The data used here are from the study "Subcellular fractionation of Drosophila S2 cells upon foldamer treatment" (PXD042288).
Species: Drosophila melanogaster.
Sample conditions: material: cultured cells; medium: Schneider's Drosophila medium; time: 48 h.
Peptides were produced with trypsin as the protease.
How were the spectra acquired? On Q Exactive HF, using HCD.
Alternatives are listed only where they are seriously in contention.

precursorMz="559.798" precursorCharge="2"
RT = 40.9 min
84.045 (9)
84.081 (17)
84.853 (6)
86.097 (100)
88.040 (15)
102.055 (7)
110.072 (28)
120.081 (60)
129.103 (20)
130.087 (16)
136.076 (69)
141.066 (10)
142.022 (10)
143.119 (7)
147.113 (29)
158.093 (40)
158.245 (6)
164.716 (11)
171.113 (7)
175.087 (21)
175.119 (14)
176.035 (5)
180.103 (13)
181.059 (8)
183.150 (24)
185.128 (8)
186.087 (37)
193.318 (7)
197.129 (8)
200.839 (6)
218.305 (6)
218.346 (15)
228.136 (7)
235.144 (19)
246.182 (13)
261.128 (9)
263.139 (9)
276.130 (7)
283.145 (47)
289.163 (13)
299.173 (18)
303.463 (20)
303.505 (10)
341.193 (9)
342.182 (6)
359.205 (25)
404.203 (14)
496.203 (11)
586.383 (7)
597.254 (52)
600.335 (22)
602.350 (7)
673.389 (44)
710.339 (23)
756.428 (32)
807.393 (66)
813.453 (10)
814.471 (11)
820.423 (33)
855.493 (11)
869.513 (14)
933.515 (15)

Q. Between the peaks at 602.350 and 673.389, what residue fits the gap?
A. For a gap of 71.039, the match is alanine (A), with residue mass 71.037.

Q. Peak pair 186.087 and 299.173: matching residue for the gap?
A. The interval measures 113.086 and matches leucine or isoleucine (L/I), residue mass 113.084.

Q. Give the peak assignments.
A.
m/z 84.045: immonium E-H2O
m/z 84.081: immonium K-NH3
m/z 86.097: immonium L/I
m/z 102.055: immonium E
m/z 129.103: y1-H2O
m/z 130.087: y1-NH3
m/z 147.113: y1
m/z 158.093: a2
m/z 186.087: b2
m/z 246.182: y2
m/z 299.173: b3
m/z 602.350: y5
m/z 673.389: y6
m/z 756.428: y7-CH4SO
m/z 820.423: y7
m/z 869.513: y8-CH4SO
m/z 933.515: y8

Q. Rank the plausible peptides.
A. NALM[Oxidation]ALNEVK, probability 99%

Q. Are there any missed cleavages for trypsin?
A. Zero.

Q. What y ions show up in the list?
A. y1, y2, y5, y6, y7 and y8.